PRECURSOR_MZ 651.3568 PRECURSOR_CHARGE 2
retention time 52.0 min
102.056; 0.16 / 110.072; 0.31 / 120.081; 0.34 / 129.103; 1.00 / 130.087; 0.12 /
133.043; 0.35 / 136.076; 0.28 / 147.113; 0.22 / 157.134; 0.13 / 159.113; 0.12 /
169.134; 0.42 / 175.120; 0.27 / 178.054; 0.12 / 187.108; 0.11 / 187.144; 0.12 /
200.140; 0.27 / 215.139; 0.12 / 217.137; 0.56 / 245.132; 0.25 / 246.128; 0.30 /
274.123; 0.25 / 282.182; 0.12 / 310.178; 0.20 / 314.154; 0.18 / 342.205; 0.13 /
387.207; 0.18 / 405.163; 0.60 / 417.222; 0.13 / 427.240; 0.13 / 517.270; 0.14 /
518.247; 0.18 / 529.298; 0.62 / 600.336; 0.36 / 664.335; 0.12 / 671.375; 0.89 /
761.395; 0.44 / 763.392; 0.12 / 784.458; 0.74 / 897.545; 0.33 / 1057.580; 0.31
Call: LMC[+57.0215]LIAAPEGVK
P(correct): 99%
Matched intensity: 63%
Precursor neutral mass: 1300.699 Da
Identified fragments:
102.056; 0.16 = Imm-E / 110.072; 0.31 = none / 120.081; 0.34 = none / 129.103; 1.00 = y1-H2O / 130.087; 0.12 = y1-NH3 /
133.043; 0.35 = Imm-C(cam) / 136.076; 0.28 = none / 147.113; 0.22 = y1 / 157.134; 0.13 = none / 159.113; 0.12 = none /
169.134; 0.42 = none / 175.120; 0.27 = none / 178.054; 0.12 = none / 187.108; 0.11 = none / 187.144; 0.12 = none /
200.140; 0.27 = none / 215.139; 0.12 = none / 217.137; 0.56 = a2 / 245.132; 0.25 = b2 / 246.128; 0.30 = C[+57.0215]L-CO internal /
274.123; 0.25 = C[+57.0215]L internal / 282.182; 0.12 = none / 310.178; 0.20 = none / 314.154; 0.18 = none / 342.205; 0.13 = none /
387.207; 0.18 = C[+57.0215]LI internal / 405.163; 0.60 = b3 / 417.222; 0.13 = none / 427.240; 0.13 = none / 517.270; 0.14 = none /
518.247; 0.18 = b4 / 529.298; 0.62 = y5 / 600.336; 0.36 = y6 / 664.335; 0.12 = none / 671.375; 0.89 = y7 /
761.395; 0.44 = none / 763.392; 0.12 = none / 784.458; 0.74 = y8 / 897.545; 0.33 = y9 / 1057.580; 0.31 = y10

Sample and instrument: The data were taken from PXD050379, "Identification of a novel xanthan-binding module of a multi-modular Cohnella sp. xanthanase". The sample under study is from Cohnella sp. Sample conditions: strain: 56 VKM B-36720; genome: JAZDQE000000000; material: culture supernatant (secretome); extract: in-gel tryptic digest. The peptides result from digestion with trypsin. Instrument: Q Exactive HF, HCD.